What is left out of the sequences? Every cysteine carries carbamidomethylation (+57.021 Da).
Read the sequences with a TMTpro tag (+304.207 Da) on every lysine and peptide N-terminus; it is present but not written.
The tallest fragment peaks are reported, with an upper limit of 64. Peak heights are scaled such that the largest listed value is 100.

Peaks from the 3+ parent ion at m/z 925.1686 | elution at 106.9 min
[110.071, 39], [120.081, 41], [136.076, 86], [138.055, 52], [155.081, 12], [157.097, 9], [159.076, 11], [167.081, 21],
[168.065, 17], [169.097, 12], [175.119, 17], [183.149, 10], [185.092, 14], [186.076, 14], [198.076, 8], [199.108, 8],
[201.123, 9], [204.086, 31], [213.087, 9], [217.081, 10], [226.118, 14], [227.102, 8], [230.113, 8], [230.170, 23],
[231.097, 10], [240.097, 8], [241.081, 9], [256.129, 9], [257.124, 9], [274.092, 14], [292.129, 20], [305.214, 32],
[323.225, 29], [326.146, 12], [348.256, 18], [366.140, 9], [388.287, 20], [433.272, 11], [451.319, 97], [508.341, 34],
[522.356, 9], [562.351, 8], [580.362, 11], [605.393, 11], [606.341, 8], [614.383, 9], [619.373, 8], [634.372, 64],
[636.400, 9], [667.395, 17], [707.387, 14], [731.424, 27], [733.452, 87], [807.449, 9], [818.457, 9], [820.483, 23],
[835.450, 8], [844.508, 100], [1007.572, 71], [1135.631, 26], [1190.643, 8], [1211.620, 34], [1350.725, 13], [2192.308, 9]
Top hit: TLDPLYQQSLVFDESPQGK - 0.99
PTMs: only the fixed ones; Monoisotopic mass: 2772.4831 Da; Matched intensity: 61%; Bond coverage: 12 of 18; Species: Rattus norvegicus; Observed mass: 2772.484 Da; Order not shown by the fragments: T1-D3, Q8-S9, L10-V11, F12-E14
Ion assignments:
imm F: 120.081
imm Y: 136.076
int SP-CO: 157.097
int SP-H2O: 167.081
int SP: 185.092
int SL: 201.123
int DP: 213.087
int ES: 217.081
int PQ: 226.118
int QQ: 257.124
int YQ: 292.129
cleaved tag: 305.214
y1: 451.319
y2: 508.341
y3-NH3: 619.373
b3: 634.372
y3: 636.400
b4: 731.424
y4: 733.452
y5: 820.483
b5: 844.508
b6: 1007.572
b7: 1135.631
y8: 1211.620
b9: 1350.725

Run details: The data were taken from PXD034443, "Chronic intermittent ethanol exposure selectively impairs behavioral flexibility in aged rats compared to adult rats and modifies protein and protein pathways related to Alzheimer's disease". The sample originates from Rattus norvegicus. Experimental condition: material: hippocampus; time: aged (70 weeks old at start); extract: phosphopeptide enrichment; tmt mix: ethanol gavage and water gavage rats; fraction: 4. The peptides result from digestion with trypsin. Instrument for these spectra: Q Exactive HF.